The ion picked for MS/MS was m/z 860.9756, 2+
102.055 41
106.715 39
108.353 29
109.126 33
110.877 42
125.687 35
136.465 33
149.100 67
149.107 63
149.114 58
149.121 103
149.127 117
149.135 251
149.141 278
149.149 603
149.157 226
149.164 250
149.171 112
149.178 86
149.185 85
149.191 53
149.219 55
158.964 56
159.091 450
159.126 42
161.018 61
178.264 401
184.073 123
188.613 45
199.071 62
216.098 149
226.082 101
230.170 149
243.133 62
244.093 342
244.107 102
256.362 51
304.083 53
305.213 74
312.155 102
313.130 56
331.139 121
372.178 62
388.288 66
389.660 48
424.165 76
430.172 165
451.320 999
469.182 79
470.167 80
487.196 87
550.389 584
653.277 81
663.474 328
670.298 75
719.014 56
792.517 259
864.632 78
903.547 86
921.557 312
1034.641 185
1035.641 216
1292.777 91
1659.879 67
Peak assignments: 451.320 is y1 +K[+304.2071], 550.389 is y2 +V, 663.474 is y3 +L, 792.517 is y4 +E, 921.557 is y5 +E, 1034.641 is y6 +L, 244.093 is b2 +NE, 430.172 is b3 +W, 487.196 is b4 +G, 903.547 is y5-H2O, 226.082 is b2-H2O, 469.182 is b4-H2O, 470.167 is b4-NH3, 216.098 is a2, 243.133 is internal LE, 244.107 is internal WG, 313.130 is internal WGS-H2O, 331.139 is internal WGS, 372.178 is internal LEE, 102.055 is immonium E, 159.091 is immonium W, 305.213 is cleaved tag, 1035.641 is y6 isotope
Leading candidate: NEWGSLLEELVK[+304.2071]
Conf.: 99%
Formula: C72[13C]7H126N16[15N]2O24
Theoretical neutral mass: 1719.9368 Da
Error: -0.1 ppm
Bond coverage: 9 of 11

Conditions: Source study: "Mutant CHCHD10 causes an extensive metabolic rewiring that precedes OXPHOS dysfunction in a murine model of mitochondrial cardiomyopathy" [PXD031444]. This one is from Mus musculus. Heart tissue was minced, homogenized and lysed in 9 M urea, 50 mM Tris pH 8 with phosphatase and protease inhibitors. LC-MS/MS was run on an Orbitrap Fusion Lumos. Conditions of this sample: material: heart. The peptides come from proteins digested with trypsin. Mass spectrometer Orbitrap Fusion Lumos, fragmentation HCD.